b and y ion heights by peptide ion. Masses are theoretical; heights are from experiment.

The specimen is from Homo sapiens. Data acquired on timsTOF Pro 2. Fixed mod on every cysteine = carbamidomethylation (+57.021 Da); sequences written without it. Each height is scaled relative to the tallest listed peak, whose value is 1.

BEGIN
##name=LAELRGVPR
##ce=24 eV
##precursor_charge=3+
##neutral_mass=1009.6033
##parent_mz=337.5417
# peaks
272.17 0.13 [y(2)]
292.68 0.17 [y(5)^2+]
349.23 0.31 [y(6)^2+]
413.75 0.11 [y(7)^2+]
428.26 0.25 [y(4)]
449.27 1.00 [y(8)^2+]
583.36 0.18 [b(5)]
584.36 0.17 [y(5)]
697.45 0.08 [y(6)]
END

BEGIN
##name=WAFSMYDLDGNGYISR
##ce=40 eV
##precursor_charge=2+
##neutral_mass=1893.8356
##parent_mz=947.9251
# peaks
258.12 0.85 [b(2)]
262.15 0.26 [y(2)]
375.24 0.60 [y(3)]
405.19 0.50 [b(3)]
492.22 0.37 [b(4)]
538.30 0.27 [y(4)]
623.26 0.32 [b(5)]
709.36 0.54 [y(6)]
766.38 0.65 [y(7)]
786.33 0.45 [b(6)]
881.41 0.65 [y(8)]
901.35 0.27 [b(7)]
994.50 0.42 [y(9)]
1014.44 0.30 [b(8)]
1109.52 1.00 [y(10)]
1129.47 0.33 [b(9)]
1272.59 0.22 [y(11)]
1403.63 0.45 [y(12)]
1490.66 0.24 [y(13)]
END

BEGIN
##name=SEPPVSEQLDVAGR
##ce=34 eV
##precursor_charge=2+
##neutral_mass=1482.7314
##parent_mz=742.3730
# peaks
303.18 0.50 [y(3)]
314.13 0.64 [b(3)]
402.25 0.12 [y(4)]
411.19 0.89 [b(4)]
510.26 1.00 [b(5)]
517.27 0.09 [y(5)]
597.29 0.56 [b(6)]
630.36 0.46 [y(6)]
726.33 0.25 [b(7)]
758.42 0.89 [y(7)]
854.39 0.42 [b(8)]
887.46 0.37 [y(8)]
967.47 0.13 [b(9)]
974.49 0.80 [y(9)]
1073.56 0.46 [y(10)]
1082.50 0.52 [b(10)]
1170.61 0.88 [y(11)]
1252.61 0.52 [b(12)]
1267.66 0.23 [y(12)]
1309.63 0.09 [b(13)]
END

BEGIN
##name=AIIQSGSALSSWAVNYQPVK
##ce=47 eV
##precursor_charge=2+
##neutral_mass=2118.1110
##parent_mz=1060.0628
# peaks
246.18 1.00 [y(2)]
343.23 0.87 [y(3)]
426.27 0.97 [b(4)]
471.29 0.60 [y(4)]
513.30 0.16 [b(5)]
570.32 0.97 [b(6)]
634.36 0.56 [y(5)]
657.36 0.38 [b(7)]
728.39 0.73 [b(8)]
748.40 0.75 [y(6)]
841.48 0.83 [b(9)]
847.47 0.40 [y(7)]
918.50 0.60 [y(8)]
928.51 0.92 [b(10)]
1015.54 0.78 [b(11)]
1104.58 0.84 [y(9)]
1191.62 0.40 [y(10)]
1201.62 0.40 [b(12)]
1272.66 0.38 [b(13)]
1278.65 0.44 [y(11)]
1549.80 0.41 [y(14)]
END

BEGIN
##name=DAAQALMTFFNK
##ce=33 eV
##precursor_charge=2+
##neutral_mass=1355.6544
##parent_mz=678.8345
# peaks
261.16 0.15 [y(2)]
386.17 0.56 [b(4)]
408.22 0.44 [y(3)]
457.20 0.53 [b(5)]
555.29 0.54 [y(4)]
570.29 0.45 [b(6)]
656.34 0.42 [y(5)]
701.33 0.16 [b(7)]
787.38 1.00 [y(6)]
802.38 0.39 [b(8)]
900.46 0.15 [y(7)]
971.50 0.67 [y(8)]
1099.56 0.42 [y(9)]
1170.60 0.35 [y(10)]
END

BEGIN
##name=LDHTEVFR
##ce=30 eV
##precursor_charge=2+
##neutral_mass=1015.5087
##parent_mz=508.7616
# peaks
322.19 0.20 [y(2)]
366.18 0.43 [b(3)]
421.26 0.29 [y(3)]
467.22 0.21 [b(4)]
550.30 0.29 [y(4)]
596.27 0.09 [b(5)]
651.35 1.00 [y(5)]
695.34 0.18 [b(6)]
788.40 0.20 [y(6)]
903.43 0.50 [y(7)]
END

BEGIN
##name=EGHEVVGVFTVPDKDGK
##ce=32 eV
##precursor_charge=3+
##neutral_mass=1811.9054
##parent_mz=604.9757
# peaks
319.16 0.05 [y(3)]
324.13 0.07 [b(3)]
330.17 0.09 [y(6)^2+]
379.71 0.07 [y(7)^2+]
404.20 0.07 [b(8)^2+]
430.23 0.07 [y(8)^2+]
447.26 0.13 [y(4)]
453.17 0.12 [b(4)]
477.74 0.06 [b(9)^2+]
503.76 0.13 [y(9)^2+]
528.26 0.13 [b(10)^2+]
552.24 0.03 [b(5)]
562.28 0.13 [y(5)]
651.31 0.14 [b(6)]
659.34 1.00 [y(6)]
708.33 0.18 [b(7)]
758.40 0.11 [y(7)]
805.40 0.06 [b(15)^2+]
807.40 0.40 [b(8)]
842.44 0.06 [y(16)^2+]
859.45 0.12 [y(8)]
954.47 0.06 [b(9)]
1006.52 0.03 [y(9)]
1055.52 0.06 [b(10)]
END